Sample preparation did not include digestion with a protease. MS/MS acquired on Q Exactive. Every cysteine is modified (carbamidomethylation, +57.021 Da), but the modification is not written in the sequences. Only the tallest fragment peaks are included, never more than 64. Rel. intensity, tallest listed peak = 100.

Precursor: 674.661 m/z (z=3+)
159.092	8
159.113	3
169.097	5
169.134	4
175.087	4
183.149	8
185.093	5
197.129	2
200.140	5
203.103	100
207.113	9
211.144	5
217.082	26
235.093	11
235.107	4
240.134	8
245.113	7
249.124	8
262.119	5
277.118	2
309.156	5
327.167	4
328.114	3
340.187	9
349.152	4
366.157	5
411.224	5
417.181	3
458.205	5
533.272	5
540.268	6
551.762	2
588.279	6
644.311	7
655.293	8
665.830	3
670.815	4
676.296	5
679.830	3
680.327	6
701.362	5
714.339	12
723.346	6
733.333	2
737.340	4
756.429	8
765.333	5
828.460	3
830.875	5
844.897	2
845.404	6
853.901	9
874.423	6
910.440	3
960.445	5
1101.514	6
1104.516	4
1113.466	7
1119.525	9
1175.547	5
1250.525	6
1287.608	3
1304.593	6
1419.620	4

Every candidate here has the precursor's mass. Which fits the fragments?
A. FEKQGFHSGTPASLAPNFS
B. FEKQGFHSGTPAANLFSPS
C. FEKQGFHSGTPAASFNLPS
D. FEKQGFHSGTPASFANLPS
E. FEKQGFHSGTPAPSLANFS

Answer: C
Count of matched b and y ions: 6 for A, 9 for B, 11 for C, 9 for D and 6 for E.

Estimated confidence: confident, 99%
Peak labels:
y(2)+	203.103
b(14)-H2O++	714.339
b(10)+	1119.525
int SF-CO	207.113
b(16)++	853.901
int PAA	240.134
a(2)+	249.124
int LP-CO	183.149
b(12)++	644.311
b(7)+	874.423
int PAASFN	588.279
b(10)-H2O+	1101.514
b(14)++	723.346
int PA	169.097
int LP	211.144
y(2)-H2O+	185.093
int FN	262.119
b(4)+	533.272
int GTPA	327.167
int SF	235.107
int SFN	349.152
b(13)++	679.830
b(17)++	910.440
b(12)+	1287.608
b(16)-H2O++	844.897
b(2)+	277.118